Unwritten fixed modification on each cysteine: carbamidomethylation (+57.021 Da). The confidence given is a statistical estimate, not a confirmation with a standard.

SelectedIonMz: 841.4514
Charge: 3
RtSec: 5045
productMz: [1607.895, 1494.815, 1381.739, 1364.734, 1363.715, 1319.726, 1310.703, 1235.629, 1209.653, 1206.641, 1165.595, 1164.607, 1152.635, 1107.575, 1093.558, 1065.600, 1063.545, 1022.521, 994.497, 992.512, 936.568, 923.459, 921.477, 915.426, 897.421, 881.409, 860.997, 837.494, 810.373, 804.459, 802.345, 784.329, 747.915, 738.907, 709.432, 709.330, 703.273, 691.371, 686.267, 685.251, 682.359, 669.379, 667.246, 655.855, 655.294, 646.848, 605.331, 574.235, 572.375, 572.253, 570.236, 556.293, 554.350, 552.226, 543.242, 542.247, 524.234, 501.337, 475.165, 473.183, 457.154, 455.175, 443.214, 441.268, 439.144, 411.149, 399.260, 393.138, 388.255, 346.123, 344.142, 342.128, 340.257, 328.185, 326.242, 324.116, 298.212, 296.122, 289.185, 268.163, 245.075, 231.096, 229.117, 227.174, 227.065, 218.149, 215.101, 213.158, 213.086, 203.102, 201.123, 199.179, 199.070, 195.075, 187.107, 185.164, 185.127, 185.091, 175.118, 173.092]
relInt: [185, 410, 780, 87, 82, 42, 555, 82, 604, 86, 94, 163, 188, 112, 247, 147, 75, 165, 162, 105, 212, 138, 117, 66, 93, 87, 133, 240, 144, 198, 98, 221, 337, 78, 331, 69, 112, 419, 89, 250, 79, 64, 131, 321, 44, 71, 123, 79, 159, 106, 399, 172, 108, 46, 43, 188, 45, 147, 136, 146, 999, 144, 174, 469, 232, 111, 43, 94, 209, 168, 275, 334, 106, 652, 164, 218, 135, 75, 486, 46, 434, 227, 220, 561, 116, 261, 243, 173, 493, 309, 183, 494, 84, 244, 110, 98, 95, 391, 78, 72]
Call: ETEDLDVIIIATGSEVQHALVAAK
Confidence in the match: confident
Modifications: none
Calculated mass: 2521.3275 Da
Error: +1.9 ppm
Matched intensity: 75%
Backbone bonds with an ion: 19 of 23
Identified fragments:
* 173.09 = internal-AT
* 185.13 = internal-IA
* 185.16 = internal-VI-CO
* 187.11 = internal-DV-CO
* 199.18 = internal-II-CO
* 201.12 = y2-NH3
* 203.10 = a2
* 213.09 = b2-H2O
* 213.16 = internal-VI
* 215.10 = internal-DV
* 218.15 = y2
* 227.07 = internal-ED-H2O
* 227.17 = internal-II
* 229.12 = internal-DL
* 231.10 = b2
* 245.08 = internal-ED
* 289.19 = y3
* 298.21 = internal-IIA
* 326.24 = internal-VII
* 328.19 = internal-LDV
* 340.26 = internal-III
* 342.13 = b3-H2O
* 344.14 = internal-DLD
* 346.12 = internal-TED
* 388.26 = y4
* 399.26 = internal-IIAT
* 441.27 = internal-LDVI
* 443.21 = internal-DLDV
* 457.15 = b4-H2O
* 473.18 = internal-EDLD
* 475.17 = b4
* 501.34 = y5
* 570.24 = b5-H2O
* 572.38 = y6
* 605.33 = y12++
* 646.85 = y13-H2O++
* 655.86 = y13++
* 682.36 = y14-H2O++
* 691.37 = y14++
* 703.27 = b6
* 709.43 = y7
* 738.91 = y15-H2O++
* 747.92 = y15++
* 784.33 = b7-H2O
* 802.35 = b7
* 804.46 = y16++
* 837.49 = y8
* 861.00 = y17++
* 897.42 = b8-H2O
* 915.43 = b8
* 936.57 = y9
* 1065.60 = y10
* 1152.64 = y11
* 1209.65 = y12
* 1310.70 = y13
* 1363.72 = y14-H2O
* 1381.74 = y14
* 1494.82 = y15
* 1607.90 = y16

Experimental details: Species: Phaeodactylum tricornutum. The sample: material: cells. Protein digestion was performed with trypsin. The experiment used Q Exactive Plus as its mass spectrometer.